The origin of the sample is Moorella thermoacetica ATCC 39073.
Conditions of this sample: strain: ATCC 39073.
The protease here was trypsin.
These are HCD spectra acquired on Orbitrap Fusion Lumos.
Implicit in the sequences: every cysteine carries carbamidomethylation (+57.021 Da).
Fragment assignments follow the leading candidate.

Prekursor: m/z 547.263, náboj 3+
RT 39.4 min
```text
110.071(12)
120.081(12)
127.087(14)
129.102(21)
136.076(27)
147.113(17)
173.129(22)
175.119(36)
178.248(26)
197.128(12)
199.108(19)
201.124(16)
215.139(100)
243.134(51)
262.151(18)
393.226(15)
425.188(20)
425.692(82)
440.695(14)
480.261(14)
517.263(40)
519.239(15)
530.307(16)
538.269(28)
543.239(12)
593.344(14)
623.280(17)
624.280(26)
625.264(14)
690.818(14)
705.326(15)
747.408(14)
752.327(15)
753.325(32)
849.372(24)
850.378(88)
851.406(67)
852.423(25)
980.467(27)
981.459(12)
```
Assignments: {"y_1 +K": 147.11, "y_4 +DQE": 519.24, "y_5 +W": 705.33, "y_9 2+": 543.24, "b_2 +LE": 243.13, "y_1-H2O": 129.10, "y_12-NH3 2+": 690.82, "a_2": 215.14, "imm H": 110.07}
Proposed sequence: LEQALADGHWDQEK
Certainty: high, 90%
Alternatives: none
PTMs: none | Monoisotopic mass: 1638.7638 Da
Likely co-fragmented peptide: LEPEDDFAR (2+), giving y_1 175.12, y_3 393.23, y_5 623.28, y_6 752.33, y_7 849.37